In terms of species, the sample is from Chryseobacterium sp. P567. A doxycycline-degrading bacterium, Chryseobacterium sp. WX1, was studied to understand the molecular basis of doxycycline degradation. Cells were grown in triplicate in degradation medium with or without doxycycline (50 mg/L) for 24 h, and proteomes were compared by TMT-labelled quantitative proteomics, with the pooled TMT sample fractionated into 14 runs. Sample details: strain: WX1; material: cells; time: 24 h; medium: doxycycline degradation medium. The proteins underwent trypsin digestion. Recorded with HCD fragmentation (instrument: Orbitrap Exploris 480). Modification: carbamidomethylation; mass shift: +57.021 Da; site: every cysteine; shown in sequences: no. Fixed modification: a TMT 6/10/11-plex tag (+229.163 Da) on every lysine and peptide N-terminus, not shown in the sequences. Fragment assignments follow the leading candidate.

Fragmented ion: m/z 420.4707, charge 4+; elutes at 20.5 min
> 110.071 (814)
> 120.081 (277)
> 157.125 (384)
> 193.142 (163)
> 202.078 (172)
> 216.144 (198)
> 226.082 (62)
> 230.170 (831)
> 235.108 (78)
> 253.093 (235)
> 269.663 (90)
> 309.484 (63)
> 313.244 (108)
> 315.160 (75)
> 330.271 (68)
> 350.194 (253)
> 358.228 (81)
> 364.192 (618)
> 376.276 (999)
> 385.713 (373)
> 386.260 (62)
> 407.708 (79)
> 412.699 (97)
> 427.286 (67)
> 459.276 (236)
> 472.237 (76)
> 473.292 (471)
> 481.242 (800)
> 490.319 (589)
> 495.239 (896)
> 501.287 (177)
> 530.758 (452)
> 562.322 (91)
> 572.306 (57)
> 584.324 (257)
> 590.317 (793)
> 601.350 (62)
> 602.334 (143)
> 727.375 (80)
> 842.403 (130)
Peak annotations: y1 376.28, y2 490.32, b1 358.23, b2 459.28, b3 590.32, b4 727.38, b4^2 364.19, b5 842.40, b6^2 495.24, b7^2 530.76, y2-NH3 473.29, y3-H2O 601.35, y3-NH3 602.33, b3-H2O 572.31, b5-H2O^2 412.70, a3 562.32, int HD 253.09, immonium H 110.07, immonium F 120.08, whole tag 230.17
ID: QTMHDFAENK
Match confidence: 0.99
Modified residues: only the fixed ones
Calculated mass: 1677.8550 Da
Mass error: -0.8 ppm
Backbone bonds with an ion: 9 of 9
Protein match: Glutamate--tRNA ligase (gltX, A0AAD1DV95)
Observed mass: 1677.854 Da
Residues the ladder does not order: none